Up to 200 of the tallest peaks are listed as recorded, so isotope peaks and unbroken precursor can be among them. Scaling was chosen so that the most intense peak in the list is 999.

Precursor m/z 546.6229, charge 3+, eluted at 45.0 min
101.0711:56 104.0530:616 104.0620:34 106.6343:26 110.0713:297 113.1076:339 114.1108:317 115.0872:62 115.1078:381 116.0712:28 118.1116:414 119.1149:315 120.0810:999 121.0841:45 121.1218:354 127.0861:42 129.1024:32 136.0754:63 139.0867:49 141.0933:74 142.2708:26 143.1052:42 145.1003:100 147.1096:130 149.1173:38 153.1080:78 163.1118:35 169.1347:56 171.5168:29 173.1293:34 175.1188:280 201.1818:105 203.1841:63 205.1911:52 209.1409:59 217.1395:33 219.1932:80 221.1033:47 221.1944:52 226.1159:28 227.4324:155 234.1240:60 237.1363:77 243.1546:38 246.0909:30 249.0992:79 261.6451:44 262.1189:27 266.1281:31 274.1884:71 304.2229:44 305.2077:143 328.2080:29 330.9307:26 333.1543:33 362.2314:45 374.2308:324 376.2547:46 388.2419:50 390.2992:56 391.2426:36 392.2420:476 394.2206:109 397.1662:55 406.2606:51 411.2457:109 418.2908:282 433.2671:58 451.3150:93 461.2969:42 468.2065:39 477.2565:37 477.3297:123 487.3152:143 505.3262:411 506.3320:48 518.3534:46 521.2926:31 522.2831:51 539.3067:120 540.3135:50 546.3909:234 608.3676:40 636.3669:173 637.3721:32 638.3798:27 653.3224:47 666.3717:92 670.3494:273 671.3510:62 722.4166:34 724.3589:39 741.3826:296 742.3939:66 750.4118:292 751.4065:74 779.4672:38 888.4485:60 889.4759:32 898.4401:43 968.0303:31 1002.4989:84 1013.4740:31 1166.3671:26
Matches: {"[iTRAQ8plex]-SLMNFAMQHVR": "99%"}
Formula: C64[13C]7H116N21[15N]O18S2; Calculated monoisotopic mass: 1636.8485 Da; Matched intensity: 59%
Fragment annotation: imm. Q = 101.0711, imm. M = 104.0530, imm. H = 110.0713, reporter ion = 113.1076, reporter ion = 114.1108, reporter ion = 115.1078, reporter ion = 118.1116, reporter ion = 119.1149, reporter ion = 121.1218, y1 = 175.1188, internal HV-CO = 209.1409, internal NF-CO = 234.1240, internal HV = 237.1363, internal MN = 246.0909, y4-NH3^2+ = 261.6451, internal NF = 262.1189, y2 = 274.1884, internal NFA = 333.1543, b1 = 392.2420, y3-NH3 = 394.2206, internal MQH = 397.1662, y3 = 411.2457, a2 = 477.3297, b2-H2O = 487.3152, b2 = 505.3262, b2 isotope = 506.3320, y4-H2O = 521.2926, y4-NH3 = 522.2831, y4 = 539.3067, y4 isotope = 540.3135, a3 = 608.3676, b3 = 636.3669, b3 isotope = 637.3721, b3 2nd isotope = 638.3798, y5-NH3 = 653.3224, y5 = 670.3494, y5 isotope = 671.3510, a4 = 722.4166, y6-NH3 = 724.3589, y6 = 741.3826, b4 = 750.4118, y7 = 888.4485, y8 = 1002.4989

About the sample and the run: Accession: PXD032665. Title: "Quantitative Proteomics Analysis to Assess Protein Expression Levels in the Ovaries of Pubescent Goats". The sample originates from Capra hircus. Experimental condition: strain: Anhui white goat; material: ovary; itraq mix: prepubertal and pubertal ovaries. The protease here was trypsin. The mass spectrometer was Q Exactive HF.